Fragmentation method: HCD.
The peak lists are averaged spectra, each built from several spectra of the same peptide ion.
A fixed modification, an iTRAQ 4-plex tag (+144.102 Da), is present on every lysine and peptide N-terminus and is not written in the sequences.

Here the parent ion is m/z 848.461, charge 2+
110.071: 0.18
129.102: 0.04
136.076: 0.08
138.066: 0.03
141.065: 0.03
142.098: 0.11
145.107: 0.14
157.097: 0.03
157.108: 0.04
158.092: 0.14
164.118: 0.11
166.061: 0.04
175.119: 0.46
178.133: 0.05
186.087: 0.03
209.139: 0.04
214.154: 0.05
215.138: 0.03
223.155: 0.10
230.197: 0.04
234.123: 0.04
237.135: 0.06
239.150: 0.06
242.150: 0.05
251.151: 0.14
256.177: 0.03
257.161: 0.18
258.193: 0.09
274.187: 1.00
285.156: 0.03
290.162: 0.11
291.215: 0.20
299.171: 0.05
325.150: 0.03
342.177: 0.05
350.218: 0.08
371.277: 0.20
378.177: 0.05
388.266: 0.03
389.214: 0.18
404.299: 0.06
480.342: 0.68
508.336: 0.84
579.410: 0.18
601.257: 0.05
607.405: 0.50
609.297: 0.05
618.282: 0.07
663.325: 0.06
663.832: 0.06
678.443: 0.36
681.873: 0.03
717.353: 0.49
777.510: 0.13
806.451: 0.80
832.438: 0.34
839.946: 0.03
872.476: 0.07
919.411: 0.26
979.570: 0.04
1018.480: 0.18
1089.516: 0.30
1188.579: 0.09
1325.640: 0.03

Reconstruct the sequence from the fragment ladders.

From precursor m/z 848.461 and charge 2+, the neutral mass comes to 1694.907 Da.

y ladder from the C-terminus, baseline water + proton = 19.018:
y1 175.119: +156.101 = R
y2 274.187: +99.068 = V
y3 389.214: +115.027 = D
y5 618.282: +229.068 = a mass that would fit D + N
y6 717.353: +99.071 = V
y8 919.411: +202.058 = a mass that would fit A + M, or C + V, or D + S
y9 1018.480: +99.069 = V
y10 1089.516: +71.036 = A
y11 1188.579: +99.063 = V
y12 1325.640: +137.061 = H
From the last y ion to the whole peptide (MH+): 370.27 = tentatively L/I + L/I, after taking off the terminal +144.10

b ladder, starting at 1.007 for a proton, read from the N-terminus:
b1 258.193: +257.186 = L/I with the terminal +144.10
b2 371.277: +113.084 = L/I
b3 508.336: +137.059 = H
b4 607.405: +99.069 = V
b5 678.443: +71.038 = A
b6 777.510: +99.067 = V
b8 979.570: +202.060 = a mass that would fit A + M, or C + V, or D + S

Reading, N- to C-terminus: LLHVAV<gap 202.060>V<gap 229.068>DVR (unresolved stretches are given as masses). I and L are not distinguished.

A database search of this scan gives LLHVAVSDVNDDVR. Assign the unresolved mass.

202.060: SD, 202.059 by calculation
229.068: ND, 229.070 by calculation
Peptide mass: 1694.907 Da (calculated).

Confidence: 99%
Marked peaks:
| m/z | ion |
|---|---|
| 274.187 | y2 |
| 508.336 | b3 |
| 480.342 | a3 |
| 607.405 | b4 |
| 717.353 | y6 |
| 175.119 | y1 |
| 678.443 | b5 |
| 1089.516 | y10 |
| 919.411 | y8 |
| 371.277 | b2 |
| 1018.480 | y9 |
| 579.410 | a4 |
| 389.214 | y3 |
| 257.161 | y2-NH3 |
| 110.071 | imm. H |
| 251.151 | internal LH |
| 145.107 | tag ion |
| 158.092 | y1-NH3 |
| 777.510 | b6 |
| 223.155 | internal LH-CO |
| 258.193 | b1 |
| 1188.579 | y11 |
| 350.218 | internal LHV |
| 618.282 | y5 |
| 237.135 | internal HV |
| 663.832 | y12++ iso1 |
| 663.325 | y12++ |
| 601.257 | y5-NH3 |
| 979.570 | b8 |
| 230.197 | a1 |
| 157.108 | y1-H2O |
| 209.139 | internal HV-CO |
| 1325.640 | y12 |
| 256.177 | y2-H2O |
| 839.946 | prec-NH3++ |